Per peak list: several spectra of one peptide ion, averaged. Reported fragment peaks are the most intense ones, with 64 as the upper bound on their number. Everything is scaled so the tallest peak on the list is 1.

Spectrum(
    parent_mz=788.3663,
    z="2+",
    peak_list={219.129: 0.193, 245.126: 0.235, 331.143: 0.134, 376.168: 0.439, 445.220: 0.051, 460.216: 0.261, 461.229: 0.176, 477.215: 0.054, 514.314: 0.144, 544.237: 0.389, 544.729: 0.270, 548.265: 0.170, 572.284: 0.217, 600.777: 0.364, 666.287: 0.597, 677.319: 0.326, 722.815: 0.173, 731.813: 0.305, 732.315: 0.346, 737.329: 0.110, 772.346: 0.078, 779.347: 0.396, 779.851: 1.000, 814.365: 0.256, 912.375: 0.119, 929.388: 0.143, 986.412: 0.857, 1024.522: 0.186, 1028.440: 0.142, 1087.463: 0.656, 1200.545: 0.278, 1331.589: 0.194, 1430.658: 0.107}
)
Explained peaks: 245.126 is b2 | 376.168 is b3 | 461.229 is y4 | 477.215 is int(MMLT) | 544.237 is y10^2+ | 548.265 is y5 | 572.284 is b5-H2O | 600.777 is y11^2+ | 666.287 is y12^2+ | 677.319 is y6 | 722.815 is y13-H2O^2+ | 731.813 is y13^2+ | 732.315 is y13^2+ isotope | 779.347 is prec-H2O^2+ | 779.851 is prec-NH3^2+ | 814.365 is y7 | 912.375 is y8-NH3 | 929.388 is y8 | 986.412 is y9 | 1028.440 is b9 | 1087.463 is y10 | 1200.545 is y11 | 1331.589 is y12
Putative IDs:
1. IMMLTGDHESSAQR - secure, 99%
PTMs: none | Monoisotopic mass: 1574.7181 Da

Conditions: Species sampled: Zea mays. Dissociation method: CID.